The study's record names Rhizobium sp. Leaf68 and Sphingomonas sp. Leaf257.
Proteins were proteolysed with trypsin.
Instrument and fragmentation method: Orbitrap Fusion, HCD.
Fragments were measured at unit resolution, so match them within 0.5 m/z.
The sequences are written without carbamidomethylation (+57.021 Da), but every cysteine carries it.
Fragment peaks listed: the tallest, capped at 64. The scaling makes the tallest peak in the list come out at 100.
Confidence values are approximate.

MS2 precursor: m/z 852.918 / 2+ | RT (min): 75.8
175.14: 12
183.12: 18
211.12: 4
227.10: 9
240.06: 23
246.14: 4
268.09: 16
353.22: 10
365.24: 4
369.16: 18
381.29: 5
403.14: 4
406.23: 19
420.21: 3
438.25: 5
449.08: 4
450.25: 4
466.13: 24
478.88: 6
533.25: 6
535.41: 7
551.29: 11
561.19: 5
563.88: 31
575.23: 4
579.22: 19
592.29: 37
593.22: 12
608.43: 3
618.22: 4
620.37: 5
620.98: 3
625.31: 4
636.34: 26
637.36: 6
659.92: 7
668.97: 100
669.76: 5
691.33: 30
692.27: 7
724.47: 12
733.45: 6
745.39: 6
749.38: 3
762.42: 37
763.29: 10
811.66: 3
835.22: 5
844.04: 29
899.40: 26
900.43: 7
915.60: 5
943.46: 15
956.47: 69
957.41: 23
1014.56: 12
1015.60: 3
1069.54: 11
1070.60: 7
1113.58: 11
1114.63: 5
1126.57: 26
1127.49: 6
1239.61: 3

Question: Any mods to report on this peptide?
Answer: Yes, this peptide carries cyclisation to pyroglutamate on the N-terminus.

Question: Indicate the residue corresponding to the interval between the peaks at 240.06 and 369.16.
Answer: The peaks are 129.10 apart, matching glutamate (E) with residue mass 129.04.

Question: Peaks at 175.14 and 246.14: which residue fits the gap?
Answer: Spacing 71.00 -> alanine (A), residue mass 71.04.

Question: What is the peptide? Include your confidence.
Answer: {"(pyro)-QQEPLGLGHAVWCAR": "very high, 99%"}

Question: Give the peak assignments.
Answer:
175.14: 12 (y1+)
183.12: 18 (none)
211.12: 4 (none)
227.10: 9 (none)
240.06: 23 (b2+)
246.14: 4 (y2+)
268.09: 16 (none)
353.22: 10 (none)
365.24: 4 (none)
369.16: 18 (b3+)
381.29: 5 (none)
403.14: 4 (none)
406.23: 19 (y3+)
420.21: 3 (none)
438.25: 5 (a4+)
449.08: 4 (b4-NH3+)
450.25: 4 (none)
466.13: 24 (b4+)
478.88: 6 (y8++)
533.25: 6 (none)
535.41: 7 (y9++)
551.29: 11 (a5+)
561.19: 5 (b5-H2O+)
563.88: 31 (y10++)
575.23: 4 (y4-NH3+)
579.22: 19 (b5+)
592.29: 37 (y4+)
593.22: 12 (y4+ isotope)
608.43: 3 (a6+)
618.22: 4 (b6-H2O+)
620.37: 5 (y11++)
620.98: 3 (none)
625.31: 4 (none)
636.34: 26 (b6+)
637.36: 6 (b6+ isotope)
659.92: 7 (none)
668.97: 100 (y12++)
669.76: 5 (none)
691.33: 30 (y5+)
692.27: 7 (y5+ isotope)
724.47: 12 (y13-H2O++)
733.45: 6 (y13++)
745.39: 6 (y6-NH3+)
749.38: 3 (b7+)
762.42: 37 (y6+)
763.29: 10 (y6+ isotope)
811.66: 3 (none)
835.22: 5 (none)
844.04: 29 (parent-H2O++)
899.40: 26 (y7+)
900.43: 7 (y7+ isotope)
915.60: 5 (none)
943.46: 15 (b9+)
956.47: 69 (y8+)
957.41: 23 (y8+ isotope)
1014.56: 12 (b10+)
1015.60: 3 (b10+ isotope)
1069.54: 11 (y9+)
1070.60: 7 (y9+ isotope)
1113.58: 11 (b11+)
1114.63: 5 (b11+ isotope)
1126.57: 26 (y10+)
1127.49: 6 (y10+ isotope)
1239.61: 3 (y11+)